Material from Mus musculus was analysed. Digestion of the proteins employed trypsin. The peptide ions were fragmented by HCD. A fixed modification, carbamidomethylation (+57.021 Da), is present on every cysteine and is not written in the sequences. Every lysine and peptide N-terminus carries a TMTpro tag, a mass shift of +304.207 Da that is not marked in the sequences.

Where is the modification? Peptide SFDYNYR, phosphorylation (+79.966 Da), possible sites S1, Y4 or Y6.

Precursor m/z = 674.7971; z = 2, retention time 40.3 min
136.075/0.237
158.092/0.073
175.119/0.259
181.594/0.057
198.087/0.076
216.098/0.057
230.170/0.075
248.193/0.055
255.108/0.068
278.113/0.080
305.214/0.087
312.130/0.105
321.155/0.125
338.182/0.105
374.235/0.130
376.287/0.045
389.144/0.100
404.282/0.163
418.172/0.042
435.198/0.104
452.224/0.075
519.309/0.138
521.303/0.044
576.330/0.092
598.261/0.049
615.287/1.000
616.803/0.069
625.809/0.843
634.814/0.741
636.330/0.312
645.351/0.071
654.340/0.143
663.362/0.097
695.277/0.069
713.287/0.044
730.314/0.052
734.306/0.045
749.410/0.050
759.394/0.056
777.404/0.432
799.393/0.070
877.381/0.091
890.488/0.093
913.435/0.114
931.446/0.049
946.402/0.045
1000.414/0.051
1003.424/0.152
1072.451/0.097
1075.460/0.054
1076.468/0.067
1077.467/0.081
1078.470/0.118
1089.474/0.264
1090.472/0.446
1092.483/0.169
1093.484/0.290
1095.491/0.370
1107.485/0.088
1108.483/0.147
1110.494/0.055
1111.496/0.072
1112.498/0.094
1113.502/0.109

site: S1 | peptide: S[+79.9663]FDYNYR. y4+ at 615.287, y5+ at 730.314 and y6+ at 877.381: consistent with S1, not with Y4. Modification at S1 explains y2+ at 338.182, y4+ at 615.287 and y6+ at 877.381; modification at Y6 does not.

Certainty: 99%
Assigned peaks:
y4+	615.287
precursor-H3PO4++	625.809
b3-H3PO4+	636.330
y1+	175.119
imm. Y	136.075
y2-NH3+	321.155
b5-H3PO4+	913.435
y2+	338.182
y3-NH3+	435.198
y6+	877.381
intact tag	305.214
y3+	452.224
y1-NH3+	158.092
b4-H3PO4+	799.393
y5+	730.314
y4-NH3+	598.261
b3+	734.306
b2-H3PO4+	521.303
y5-NH3+	713.287